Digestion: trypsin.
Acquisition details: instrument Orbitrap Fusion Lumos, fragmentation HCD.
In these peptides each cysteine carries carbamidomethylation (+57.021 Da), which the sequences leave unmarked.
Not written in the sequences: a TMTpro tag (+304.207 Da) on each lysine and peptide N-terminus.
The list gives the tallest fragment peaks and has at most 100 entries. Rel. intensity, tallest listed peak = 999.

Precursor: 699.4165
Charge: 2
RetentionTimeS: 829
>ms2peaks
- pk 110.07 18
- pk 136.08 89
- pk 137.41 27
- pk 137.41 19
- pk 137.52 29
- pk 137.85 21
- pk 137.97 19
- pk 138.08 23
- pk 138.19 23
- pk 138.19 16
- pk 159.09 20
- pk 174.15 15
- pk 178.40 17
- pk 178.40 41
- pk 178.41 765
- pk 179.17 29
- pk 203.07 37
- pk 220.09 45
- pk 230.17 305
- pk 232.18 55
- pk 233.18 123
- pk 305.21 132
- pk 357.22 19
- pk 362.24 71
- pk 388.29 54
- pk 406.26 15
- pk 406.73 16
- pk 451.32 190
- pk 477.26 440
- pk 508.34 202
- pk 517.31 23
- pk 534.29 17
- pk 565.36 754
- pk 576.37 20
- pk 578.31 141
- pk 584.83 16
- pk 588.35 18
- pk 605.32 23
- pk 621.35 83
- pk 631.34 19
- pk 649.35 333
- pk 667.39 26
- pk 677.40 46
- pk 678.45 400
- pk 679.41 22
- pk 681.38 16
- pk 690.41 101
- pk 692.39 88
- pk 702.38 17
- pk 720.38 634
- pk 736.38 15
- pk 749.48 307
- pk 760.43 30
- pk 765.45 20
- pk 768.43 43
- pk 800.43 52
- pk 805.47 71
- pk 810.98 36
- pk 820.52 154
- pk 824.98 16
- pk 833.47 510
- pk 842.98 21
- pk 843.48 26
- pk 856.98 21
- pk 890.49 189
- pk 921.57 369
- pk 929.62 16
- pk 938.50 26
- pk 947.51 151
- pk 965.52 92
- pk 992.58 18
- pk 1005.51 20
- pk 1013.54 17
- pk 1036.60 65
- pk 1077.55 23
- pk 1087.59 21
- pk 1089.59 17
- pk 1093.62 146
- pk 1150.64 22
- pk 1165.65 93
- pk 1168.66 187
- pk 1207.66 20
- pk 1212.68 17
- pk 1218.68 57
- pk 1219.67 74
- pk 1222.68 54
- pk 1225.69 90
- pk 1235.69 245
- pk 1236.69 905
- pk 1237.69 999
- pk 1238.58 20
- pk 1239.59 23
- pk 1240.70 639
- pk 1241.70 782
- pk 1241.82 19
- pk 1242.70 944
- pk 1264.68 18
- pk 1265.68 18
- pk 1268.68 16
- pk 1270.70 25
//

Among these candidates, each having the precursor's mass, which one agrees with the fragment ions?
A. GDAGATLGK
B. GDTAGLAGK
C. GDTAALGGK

Candidate C: GDTAALGGK. b and y ions that find a matching peak: 9 for A, 12 for B and 16 for C.

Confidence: 0.99
Fragment annotation: 451.32 y(1), 508.34 y(2), 565.36 y(3), 678.45 y(4), 749.48 y(5), 820.52 y(6), 921.57 y(7), 1036.60 y(8), 362.24 b(1), 477.26 b(2), 578.31 b(3), 649.35 b(4), 720.38 b(5), 833.47 b(6), 890.49 b(7), 947.51 b(8), 631.34 b(4)-18, 702.38 b(5)-18, 621.35 a(4), 692.39 a(5), 805.47 a(6), 690.41 parent-18^2, 305.21 intact tag